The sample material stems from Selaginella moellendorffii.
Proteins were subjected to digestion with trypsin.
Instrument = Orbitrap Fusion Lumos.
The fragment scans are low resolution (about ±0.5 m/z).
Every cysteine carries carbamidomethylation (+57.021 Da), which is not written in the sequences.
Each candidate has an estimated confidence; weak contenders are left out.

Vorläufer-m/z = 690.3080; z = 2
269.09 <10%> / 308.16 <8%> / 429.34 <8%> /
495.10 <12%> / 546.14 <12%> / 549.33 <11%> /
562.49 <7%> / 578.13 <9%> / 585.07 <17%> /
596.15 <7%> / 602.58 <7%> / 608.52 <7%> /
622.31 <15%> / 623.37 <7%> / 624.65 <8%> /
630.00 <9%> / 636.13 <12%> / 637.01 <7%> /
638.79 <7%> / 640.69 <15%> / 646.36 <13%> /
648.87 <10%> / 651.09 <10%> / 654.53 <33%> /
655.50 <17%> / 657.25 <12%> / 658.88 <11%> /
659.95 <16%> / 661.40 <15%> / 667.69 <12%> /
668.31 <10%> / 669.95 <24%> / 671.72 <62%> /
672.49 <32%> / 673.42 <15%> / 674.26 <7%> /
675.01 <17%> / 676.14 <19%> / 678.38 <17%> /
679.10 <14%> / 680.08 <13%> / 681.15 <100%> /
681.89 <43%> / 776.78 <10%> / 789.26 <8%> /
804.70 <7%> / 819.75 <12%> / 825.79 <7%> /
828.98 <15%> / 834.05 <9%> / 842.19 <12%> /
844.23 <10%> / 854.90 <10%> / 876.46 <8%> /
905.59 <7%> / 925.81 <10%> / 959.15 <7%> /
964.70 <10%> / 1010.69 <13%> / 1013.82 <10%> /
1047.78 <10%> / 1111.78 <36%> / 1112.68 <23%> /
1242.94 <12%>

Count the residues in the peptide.
11 residues.

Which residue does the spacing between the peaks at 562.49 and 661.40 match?
The gap comes to 98.91. The residue that fits is valine (V), residue mass 99.07.

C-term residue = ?
Lysine, i.e. K.

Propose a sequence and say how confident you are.
#1 HMTAYDVDNWK	0.98

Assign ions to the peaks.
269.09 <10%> [b2] / 308.16 <8%> [?] / 429.34 <8%> [y3-H2O] /
495.10 <12%> [?] / 546.14 <12%> [?] / 549.33 <11%> [?] /
562.49 <7%> [y4] / 578.13 <9%> [?] / 585.07 <17%> [?] /
596.15 <7%> [?] / 602.58 <7%> [?] / 608.52 <7%> [?] /
622.31 <15%> [?] / 623.37 <7%> [?] / 624.65 <8%> [?] /
630.00 <9%> [?] / 636.13 <12%> [?] / 637.01 <7%> [?] /
638.79 <7%> [?] / 640.69 <15%> [?] / 646.36 <13%> [?] /
648.87 <10%> [?] / 651.09 <10%> [?] / 654.53 <33%> [?] /
655.50 <17%> [?] / 657.25 <12%> [?] / 658.88 <11%> [?] /
659.95 <16%> [?] / 661.40 <15%> [y5] / 667.69 <12%> [?] /
668.31 <10%> [?] / 669.95 <24%> [?] / 671.72 <62%> [?] /
672.49 <32%> [?] / 673.42 <15%> [?] / 674.26 <7%> [?] /
675.01 <17%> [?] / 676.14 <19%> [?] / 678.38 <17%> [?] /
679.10 <14%> [?] / 680.08 <13%> [?] / 681.15 <100%> [p-H2O++] /
681.89 <43%> [?] / 776.78 <10%> [y6] / 789.26 <8%> [?] /
804.70 <7%> [?] / 819.75 <12%> [?] / 825.79 <7%> [?] /
828.98 <15%> [?] / 834.05 <9%> [?] / 842.19 <12%> [?] /
844.23 <10%> [?] / 854.90 <10%> [?] / 876.46 <8%> [?] /
905.59 <7%> [a8] / 925.81 <10%> [?] / 959.15 <7%> [?] /
964.70 <10%> [?] / 1010.69 <13%> [y8] / 1013.82 <10%> [?] /
1047.78 <10%> [b9] / 1111.78 <36%> [y9] / 1112.68 <23%> [y9 isotope] /
1242.94 <12%> [y10]

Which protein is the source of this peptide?
Fibronectin type III-like domain-containing protein (SELMODRAFT_426207, D8SVP2), residues 202 to 212; it is shared, with other genes numbering 1.

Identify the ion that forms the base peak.
m/z 681.15 is identified as p-H2O++, representing the whole peptide after loss of water.

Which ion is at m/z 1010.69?
The peak at m/z 1010.69 is y8: the last 8 residues (AYDVDNWK), charge 1+.

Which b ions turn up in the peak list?
b2 and b9.